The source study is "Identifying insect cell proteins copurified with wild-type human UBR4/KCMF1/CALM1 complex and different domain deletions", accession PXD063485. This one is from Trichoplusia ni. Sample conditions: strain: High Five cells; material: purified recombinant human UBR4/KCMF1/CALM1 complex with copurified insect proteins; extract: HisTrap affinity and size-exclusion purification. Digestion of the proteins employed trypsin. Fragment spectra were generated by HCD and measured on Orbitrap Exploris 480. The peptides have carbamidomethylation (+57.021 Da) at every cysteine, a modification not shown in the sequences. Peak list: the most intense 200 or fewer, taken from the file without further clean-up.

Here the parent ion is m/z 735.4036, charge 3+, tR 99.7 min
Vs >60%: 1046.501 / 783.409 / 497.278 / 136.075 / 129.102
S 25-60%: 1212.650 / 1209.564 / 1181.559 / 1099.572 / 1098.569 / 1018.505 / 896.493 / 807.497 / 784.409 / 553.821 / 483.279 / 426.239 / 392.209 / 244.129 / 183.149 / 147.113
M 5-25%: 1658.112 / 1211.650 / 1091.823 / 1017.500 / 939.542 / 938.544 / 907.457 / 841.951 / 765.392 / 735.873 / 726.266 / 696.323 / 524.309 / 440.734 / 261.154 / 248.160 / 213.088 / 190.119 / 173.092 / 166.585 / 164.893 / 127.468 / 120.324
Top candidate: SQRAKPDPILCMGLLYLTK (prob. 99%)
PTMs: only the fixed ones
Monoisotopic mass: 2203.1857 Da
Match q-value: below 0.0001
Neutral mass: 2203.189 Da
Peak assignments: 129.102 is y1-H2O; 136.075 is imm(Y); 147.113 is y1; 248.160 is y2; 392.209 is b7++; 440.734 is b8++; 497.278 is b9++; 524.309 is y4; 553.821 is b10++; 765.392 is b7-H2O; 783.409 is b7; 784.409 is b7 13C; 807.497 is y7; 938.544 is y8; 939.542 is y8 13C; 1098.569 is y9; 1099.572 is y9 13C; 1211.650 is y10; 1212.650 is y10 13C